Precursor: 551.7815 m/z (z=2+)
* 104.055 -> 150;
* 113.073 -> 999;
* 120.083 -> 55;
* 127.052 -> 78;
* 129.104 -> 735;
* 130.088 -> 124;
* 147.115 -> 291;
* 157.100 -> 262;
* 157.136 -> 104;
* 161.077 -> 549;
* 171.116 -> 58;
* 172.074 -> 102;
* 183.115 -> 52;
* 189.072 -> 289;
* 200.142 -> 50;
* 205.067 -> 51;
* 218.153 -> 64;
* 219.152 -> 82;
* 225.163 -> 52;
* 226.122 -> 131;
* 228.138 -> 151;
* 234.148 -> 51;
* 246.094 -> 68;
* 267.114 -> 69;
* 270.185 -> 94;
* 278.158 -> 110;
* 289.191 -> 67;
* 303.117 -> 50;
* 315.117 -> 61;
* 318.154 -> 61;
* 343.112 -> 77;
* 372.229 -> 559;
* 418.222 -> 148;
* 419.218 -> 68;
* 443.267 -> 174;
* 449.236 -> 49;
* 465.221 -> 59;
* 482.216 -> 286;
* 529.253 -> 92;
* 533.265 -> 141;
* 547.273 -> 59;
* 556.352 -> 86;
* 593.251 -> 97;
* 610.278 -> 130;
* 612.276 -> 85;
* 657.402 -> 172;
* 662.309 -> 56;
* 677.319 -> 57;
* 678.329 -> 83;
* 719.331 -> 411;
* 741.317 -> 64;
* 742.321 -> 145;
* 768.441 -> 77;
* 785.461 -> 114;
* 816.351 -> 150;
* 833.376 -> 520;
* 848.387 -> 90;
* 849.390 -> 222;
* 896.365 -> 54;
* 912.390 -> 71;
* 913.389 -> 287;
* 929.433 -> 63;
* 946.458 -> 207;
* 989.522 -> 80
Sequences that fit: {"GVLNGEDEAAK": "very high"}
Mods: none | Calculated monoisotopic mass: 1101.5302 Da | Precursor error: +16.5 ppm | Share of listed intensity explained: 33% | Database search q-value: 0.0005 | Source protein: Valine--tRNA ligase (valS, A0A7Z8CWU0) | Observed mass: 1101.548 Da
Fragment matches:
147.115: y1 +K
218.153: y2 +A
289.191: y3 +A
533.265: y5 +DE
662.309: y6 +E
719.331: y7 +G
833.376: y8 +N
946.458: y9 +L
157.100: b2 +GV
270.185: b3 +L
130.088: y1-NH3
200.142: y2-H2O
816.351: y8-NH3
929.433: y9-NH3
465.221: y9-NH3^2+
129.104: a2
Another precursor seems to contribute: GMGNMQGM(ox)MK/2 at m/z 550.73, with b2 189.072, b3 246.094, y2 278.158, y4 482.216, y5 610.278, y6 741.317, y8 912.390

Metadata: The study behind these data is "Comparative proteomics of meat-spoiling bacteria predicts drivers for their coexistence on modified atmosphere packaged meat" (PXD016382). Experimental condition: material: bacterial cells; medium: meat simulation medium; time: exponential growth phase. The peptides come from proteins digested with trypsin. Instrument: Q Exactive HF-X (fragmentation by HCD).